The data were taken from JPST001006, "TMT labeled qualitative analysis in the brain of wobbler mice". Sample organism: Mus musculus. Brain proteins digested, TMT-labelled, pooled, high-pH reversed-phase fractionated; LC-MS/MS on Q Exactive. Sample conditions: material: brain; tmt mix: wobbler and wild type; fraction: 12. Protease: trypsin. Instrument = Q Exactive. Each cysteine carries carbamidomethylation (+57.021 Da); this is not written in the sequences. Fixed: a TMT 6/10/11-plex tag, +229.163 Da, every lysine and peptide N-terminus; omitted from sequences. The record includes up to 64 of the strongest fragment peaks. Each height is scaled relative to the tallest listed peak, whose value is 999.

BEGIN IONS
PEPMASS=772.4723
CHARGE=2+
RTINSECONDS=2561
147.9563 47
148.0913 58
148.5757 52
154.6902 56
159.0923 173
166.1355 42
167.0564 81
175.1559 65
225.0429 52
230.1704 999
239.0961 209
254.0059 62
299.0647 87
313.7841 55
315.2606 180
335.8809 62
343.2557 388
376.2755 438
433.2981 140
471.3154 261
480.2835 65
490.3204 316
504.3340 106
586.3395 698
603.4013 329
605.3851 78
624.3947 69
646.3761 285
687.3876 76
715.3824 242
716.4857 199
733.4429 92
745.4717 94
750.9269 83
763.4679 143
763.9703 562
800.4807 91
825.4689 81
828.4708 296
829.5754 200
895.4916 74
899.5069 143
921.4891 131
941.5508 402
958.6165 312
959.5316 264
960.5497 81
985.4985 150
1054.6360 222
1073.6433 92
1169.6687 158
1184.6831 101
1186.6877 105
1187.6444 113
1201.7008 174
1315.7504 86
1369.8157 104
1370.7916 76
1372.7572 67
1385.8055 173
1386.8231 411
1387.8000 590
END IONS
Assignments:
- 376.2755: y1
- 490.3204: y2
- 603.4013: y3
- 716.4857: y4
- 829.5754: y5
- 958.6165: y6
- 1073.6433: y7
- 1201.7008: y8
- 343.2557: b1
- 471.3154: b2
- 586.3395: b3
- 715.3824: b4
- 828.4708: b5
- 941.5508: b6
- 1054.6360: b7
- 1184.6831: y8-NH3
- 315.2606: a1
- 687.3876: a4
- 763.4679: prec-H2O(2+)
- 763.9703: prec-NH3(2+)
- 230.1704: intact tag
Candidates:
#1 LQDELLLNK, firm
Modified residues: only the fixed ones; Chemical formula: C64[13C]8H124N14[15N]2O20; Mass error: -5.6 ppm; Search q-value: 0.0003; Order taken from the database: none